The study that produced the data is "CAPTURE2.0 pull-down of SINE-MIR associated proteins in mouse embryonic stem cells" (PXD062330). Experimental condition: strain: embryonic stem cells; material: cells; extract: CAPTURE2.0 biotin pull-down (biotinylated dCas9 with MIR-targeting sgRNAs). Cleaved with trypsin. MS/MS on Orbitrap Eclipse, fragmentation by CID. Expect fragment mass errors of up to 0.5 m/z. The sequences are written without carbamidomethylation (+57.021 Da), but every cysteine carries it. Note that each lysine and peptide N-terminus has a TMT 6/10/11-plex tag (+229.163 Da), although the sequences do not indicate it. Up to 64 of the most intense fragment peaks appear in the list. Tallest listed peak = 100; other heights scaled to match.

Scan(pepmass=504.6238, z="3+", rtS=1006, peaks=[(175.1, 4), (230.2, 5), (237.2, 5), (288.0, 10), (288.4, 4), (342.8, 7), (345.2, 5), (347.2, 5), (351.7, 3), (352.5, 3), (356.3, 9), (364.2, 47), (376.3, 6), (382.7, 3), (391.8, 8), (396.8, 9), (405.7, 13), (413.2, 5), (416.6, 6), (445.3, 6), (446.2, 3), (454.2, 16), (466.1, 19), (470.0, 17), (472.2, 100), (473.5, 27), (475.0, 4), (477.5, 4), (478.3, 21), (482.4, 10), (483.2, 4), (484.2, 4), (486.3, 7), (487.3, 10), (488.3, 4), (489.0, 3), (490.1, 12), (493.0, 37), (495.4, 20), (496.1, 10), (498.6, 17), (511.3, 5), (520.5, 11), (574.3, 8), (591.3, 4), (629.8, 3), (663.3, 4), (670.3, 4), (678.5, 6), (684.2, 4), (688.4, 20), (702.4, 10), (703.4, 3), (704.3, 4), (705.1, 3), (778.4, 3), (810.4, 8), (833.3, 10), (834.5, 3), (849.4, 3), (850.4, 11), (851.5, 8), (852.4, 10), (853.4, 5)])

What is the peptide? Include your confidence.
HENTVQTPK
Assignment confidence: confident
Not ruled out: -

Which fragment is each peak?
288.0 -> y3++; 351.7 -> y4++; 356.3 -> b4++; 376.3 -> y1; 396.8 -> b5-H2O++; 405.7 -> b5++; 470.0 -> b6++; 473.5 -> y2; 478.3 -> b2-H2O; 498.6 -> precursor-H2O+++; 520.5 -> b7++; 574.3 -> y3; 702.4 -> y4; 703.4 -> y4 isotope; 810.4 -> b5

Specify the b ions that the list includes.
b4, b5, b6 and b7.

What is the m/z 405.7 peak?
m/z 405.7 is identified as b5++, representing the first 5 residues (HENTV), charge 2+.

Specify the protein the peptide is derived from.
Proliferation marker protein Ki-67 (Mki67, E9PVX6), residues 777 to 785.

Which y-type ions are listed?
y1, y2, y3 and y4.